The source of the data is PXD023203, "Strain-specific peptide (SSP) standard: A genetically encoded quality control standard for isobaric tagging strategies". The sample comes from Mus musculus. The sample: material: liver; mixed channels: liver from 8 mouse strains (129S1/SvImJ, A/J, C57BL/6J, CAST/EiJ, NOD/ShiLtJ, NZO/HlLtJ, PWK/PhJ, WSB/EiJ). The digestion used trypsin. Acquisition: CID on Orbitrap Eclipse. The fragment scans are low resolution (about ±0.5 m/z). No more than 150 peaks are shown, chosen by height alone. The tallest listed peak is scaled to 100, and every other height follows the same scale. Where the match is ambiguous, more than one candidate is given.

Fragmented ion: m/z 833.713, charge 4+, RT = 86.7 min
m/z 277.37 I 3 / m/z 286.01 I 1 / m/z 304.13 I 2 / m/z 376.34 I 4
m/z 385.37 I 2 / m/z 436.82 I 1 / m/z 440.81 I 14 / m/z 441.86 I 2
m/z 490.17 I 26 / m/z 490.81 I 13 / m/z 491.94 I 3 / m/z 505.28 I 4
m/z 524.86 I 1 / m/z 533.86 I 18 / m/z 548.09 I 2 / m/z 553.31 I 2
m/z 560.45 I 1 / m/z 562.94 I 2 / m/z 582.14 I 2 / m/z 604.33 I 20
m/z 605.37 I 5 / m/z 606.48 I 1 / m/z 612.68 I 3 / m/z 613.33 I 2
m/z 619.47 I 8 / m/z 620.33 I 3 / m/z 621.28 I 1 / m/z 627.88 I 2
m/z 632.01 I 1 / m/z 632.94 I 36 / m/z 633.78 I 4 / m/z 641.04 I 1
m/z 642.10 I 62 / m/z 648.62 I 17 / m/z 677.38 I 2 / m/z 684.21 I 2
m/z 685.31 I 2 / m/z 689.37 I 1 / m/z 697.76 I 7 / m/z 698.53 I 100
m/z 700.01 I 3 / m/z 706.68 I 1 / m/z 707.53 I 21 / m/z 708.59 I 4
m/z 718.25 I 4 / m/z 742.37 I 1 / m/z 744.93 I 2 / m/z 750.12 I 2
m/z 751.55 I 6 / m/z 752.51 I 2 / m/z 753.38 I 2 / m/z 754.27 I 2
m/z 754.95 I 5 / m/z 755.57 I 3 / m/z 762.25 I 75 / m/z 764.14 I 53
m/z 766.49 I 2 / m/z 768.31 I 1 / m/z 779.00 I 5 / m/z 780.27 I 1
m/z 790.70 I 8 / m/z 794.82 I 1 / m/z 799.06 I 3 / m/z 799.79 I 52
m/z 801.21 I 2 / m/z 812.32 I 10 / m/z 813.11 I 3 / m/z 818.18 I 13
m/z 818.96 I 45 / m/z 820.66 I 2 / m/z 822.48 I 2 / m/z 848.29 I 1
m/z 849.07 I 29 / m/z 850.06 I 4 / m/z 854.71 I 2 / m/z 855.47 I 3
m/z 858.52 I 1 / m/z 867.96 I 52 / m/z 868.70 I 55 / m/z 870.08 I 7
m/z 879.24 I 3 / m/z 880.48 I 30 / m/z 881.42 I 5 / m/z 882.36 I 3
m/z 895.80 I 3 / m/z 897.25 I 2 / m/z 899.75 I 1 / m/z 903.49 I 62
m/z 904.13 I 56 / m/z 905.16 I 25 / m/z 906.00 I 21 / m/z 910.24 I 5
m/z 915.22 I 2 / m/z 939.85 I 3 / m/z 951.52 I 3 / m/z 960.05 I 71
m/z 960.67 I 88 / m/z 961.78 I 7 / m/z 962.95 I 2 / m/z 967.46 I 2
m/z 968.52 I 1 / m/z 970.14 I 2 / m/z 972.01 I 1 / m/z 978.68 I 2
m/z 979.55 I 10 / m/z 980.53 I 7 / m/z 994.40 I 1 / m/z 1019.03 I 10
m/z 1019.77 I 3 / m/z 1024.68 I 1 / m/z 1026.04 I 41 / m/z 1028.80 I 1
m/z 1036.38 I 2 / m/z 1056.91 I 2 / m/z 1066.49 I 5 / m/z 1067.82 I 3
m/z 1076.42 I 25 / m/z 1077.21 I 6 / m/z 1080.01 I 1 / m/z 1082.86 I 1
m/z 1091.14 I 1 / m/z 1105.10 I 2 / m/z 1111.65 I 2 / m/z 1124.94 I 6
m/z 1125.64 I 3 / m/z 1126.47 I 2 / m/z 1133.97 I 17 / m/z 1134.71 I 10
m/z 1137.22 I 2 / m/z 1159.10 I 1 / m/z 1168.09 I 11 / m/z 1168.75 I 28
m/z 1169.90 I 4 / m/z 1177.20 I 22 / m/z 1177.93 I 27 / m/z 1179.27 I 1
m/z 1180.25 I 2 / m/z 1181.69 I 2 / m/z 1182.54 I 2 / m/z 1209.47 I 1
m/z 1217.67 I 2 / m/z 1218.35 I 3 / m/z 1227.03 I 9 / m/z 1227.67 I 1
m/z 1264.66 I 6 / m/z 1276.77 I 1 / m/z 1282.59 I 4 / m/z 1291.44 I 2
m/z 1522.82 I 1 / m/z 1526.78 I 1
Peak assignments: 967.46 = y8; 648.62 = y12^2; 762.25 = y14^2 +QV; 818.96 = y15^2 +L; 867.96 = y16^2 +V; 903.49 = y17^2 +A; 960.05 = y18^2 +I; 1026.04 = y19^2 +M; 1076.42 = y20^2 +T; 1177.20 = y22^2 +SD; 1227.03 = y23^2 +V; 1291.44 = y24^2 +E; 505.28 = b2 +[+304.2071]-EA; 604.33 = b3 +V; 751.55 = b4 +F; 880.48 = b5 +E; 440.81 = b5^2; 979.55 = b6 +V; 1181.69 = b8 +SD; 1282.59 = b9 +T; 642.10 = b9^2; 707.53 = b10^2 +M; 764.14 = b11^2 +I; 849.07 = b13^2 +AV; 1019.03 = b16^2 +LQV; 1105.10 = b18^2 +AT; 1168.09 = y22-H2O^2; 1264.66 = b9-H2O; 533.86 = y9^2 or b7^2; 1133.97 = y21^2 or b19^2; 605.37 = b3 isotope; 752.51 = b4 isotope; 881.42 = b5 isotope; 968.52 = y8 isotope; 980.53 = b6 isotope; 1182.54 = b8 isotope
Sequence: [+304.2071]-EAVFEVSDTMIAVLQVATGVISTLQIHR
Confidence: 99%
Other possibilities: none close
Matched intensity: 49% | Taxon: Mus musculus | Precursor neutral mass: 3330.823 Da | Order taken from the database: E1-A2, S7-D8, Q15-V16, A17-T18, G19-V20, I21-R28